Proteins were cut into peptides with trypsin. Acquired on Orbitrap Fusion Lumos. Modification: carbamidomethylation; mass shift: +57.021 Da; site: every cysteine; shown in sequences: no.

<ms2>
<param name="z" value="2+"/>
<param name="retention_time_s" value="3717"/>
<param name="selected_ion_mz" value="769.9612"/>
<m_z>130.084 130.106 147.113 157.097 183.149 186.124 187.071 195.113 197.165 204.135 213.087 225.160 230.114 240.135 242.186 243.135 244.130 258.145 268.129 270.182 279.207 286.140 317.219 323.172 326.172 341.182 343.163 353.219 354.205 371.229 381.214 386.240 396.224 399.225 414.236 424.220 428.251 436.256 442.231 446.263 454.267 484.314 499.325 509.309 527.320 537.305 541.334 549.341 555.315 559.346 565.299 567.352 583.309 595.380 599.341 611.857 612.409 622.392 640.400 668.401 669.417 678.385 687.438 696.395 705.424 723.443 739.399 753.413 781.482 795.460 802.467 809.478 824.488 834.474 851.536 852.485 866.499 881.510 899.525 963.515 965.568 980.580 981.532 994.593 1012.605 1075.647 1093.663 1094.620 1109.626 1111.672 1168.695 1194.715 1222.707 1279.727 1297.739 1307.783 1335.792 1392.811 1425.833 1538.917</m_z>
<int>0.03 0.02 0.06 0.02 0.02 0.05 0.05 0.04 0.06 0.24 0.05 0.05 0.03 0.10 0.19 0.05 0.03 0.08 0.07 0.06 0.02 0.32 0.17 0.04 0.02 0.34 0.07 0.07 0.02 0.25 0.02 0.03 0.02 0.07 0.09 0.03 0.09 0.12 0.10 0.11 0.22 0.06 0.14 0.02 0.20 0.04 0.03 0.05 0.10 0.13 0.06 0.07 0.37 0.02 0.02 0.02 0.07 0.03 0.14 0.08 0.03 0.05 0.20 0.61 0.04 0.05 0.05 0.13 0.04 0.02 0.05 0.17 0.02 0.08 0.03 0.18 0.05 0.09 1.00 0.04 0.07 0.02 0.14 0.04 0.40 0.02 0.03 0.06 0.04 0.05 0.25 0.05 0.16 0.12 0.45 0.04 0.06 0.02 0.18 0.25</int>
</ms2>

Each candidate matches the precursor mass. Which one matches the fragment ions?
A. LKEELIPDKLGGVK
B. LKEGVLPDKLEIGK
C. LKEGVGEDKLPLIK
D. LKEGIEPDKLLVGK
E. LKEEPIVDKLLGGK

Candidate B.

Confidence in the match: 0.99
Fragment matches: 130.084: y1-NH3, 147.113: y1, 157.097: internal GV, 186.124: y2-H2O, 187.071: internal EG, 204.135: y2, 213.087: internal PD, 225.160: b2-NH3, 240.135: internal KE-H2O, 242.186: b2, 243.135: internal LE, 244.130: internal DK, 258.145: internal KE, 268.129: internal EGV-H2O, 270.182: internal GVL, 286.140: internal EGV, 317.219: y3, 326.172: internal LPD, 341.182: internal PDK, 353.219: b3-H2O, 354.205: b3-NH3, 371.229: b3, 399.225: internal EGVL, 414.236: internal KEGV, 428.251: b4, 446.263: y4, 454.267: internal LPDK, 484.314: internal KLEI, 499.325: a5, 509.309: b5-H2O, 527.320: b5, 541.334: y5-H2O, 559.346: y5, 583.309: internal PDKLE, 611.857: b11(2+), 612.409: a6, 622.392: b6-H2O, 640.400: b6, 668.401: b12(2+), 687.438: y6, 696.395: internal PDKLEI, 802.467: y7, 824.488: a8, 834.474: b8-H2O, 852.485: b8, 881.510: y8-H2O, 899.525: y8, 980.580: b9, 994.593: y9-H2O, 1012.605: y9, 1075.647: b10-H2O, 1093.663: b10, 1111.672: y10, 1168.695: y11, 1194.715: a11, 1222.707: b11, 1279.727: y12-H2O, 1297.739: y12, 1335.792: b12, 1392.811: b13, 1425.833: y13, 1538.917: precursor